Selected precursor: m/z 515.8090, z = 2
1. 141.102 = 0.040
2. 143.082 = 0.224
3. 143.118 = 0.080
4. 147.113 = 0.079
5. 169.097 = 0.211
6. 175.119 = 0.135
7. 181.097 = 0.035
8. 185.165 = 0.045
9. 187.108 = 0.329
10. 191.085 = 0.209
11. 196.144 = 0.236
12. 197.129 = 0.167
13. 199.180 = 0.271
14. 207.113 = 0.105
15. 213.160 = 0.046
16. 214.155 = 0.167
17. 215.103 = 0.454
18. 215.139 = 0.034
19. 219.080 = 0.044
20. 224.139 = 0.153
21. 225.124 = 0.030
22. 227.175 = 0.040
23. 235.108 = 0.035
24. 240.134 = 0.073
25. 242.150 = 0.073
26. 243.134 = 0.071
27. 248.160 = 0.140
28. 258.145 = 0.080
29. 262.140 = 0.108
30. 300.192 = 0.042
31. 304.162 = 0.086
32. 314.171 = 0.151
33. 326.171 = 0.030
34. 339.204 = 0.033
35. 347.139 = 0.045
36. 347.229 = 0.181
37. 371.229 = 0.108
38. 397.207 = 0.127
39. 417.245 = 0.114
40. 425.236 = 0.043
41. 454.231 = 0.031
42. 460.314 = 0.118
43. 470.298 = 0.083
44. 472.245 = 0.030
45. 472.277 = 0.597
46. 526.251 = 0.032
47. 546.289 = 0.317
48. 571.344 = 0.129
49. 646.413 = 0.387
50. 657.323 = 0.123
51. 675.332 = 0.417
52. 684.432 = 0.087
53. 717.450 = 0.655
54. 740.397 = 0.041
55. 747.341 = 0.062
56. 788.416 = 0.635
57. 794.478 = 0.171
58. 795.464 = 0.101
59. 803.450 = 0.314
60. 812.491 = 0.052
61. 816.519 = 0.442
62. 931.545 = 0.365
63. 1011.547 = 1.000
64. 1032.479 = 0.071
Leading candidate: VDVASVIVTK - 0.99
Formula: C46H83N11O15; Monoisotopic mass: 1029.6070 Da; Matched intensity: 34%; Bond coverage: 9 of 9; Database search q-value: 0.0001; Precursor neutral mass: 1029.603 Da; Residues whose order the peaks leave open: none
Peak assignments:
- 147.113: y1
- 187.108: a2
- 215.103: b2
- 240.134: internal VAS-H2O
- 248.160: y2
- 258.145: internal VAS
- 300.192: internal SVI
- 314.171: b3
- 347.229: y3
- 371.229: internal ASVI
- 454.231: b5-H2O
- 460.314: y4
- 472.245: b5
- 646.413: y6
- 717.450: y7
- 816.519: y8
- 931.545: y9

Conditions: Taxonomy: Mus musculus. Peptides were produced with trypsin as the protease. Acquired on Q Exactive HF. Where isotope peaks gave a fragment's charge, it was converted to its singly charged m/z.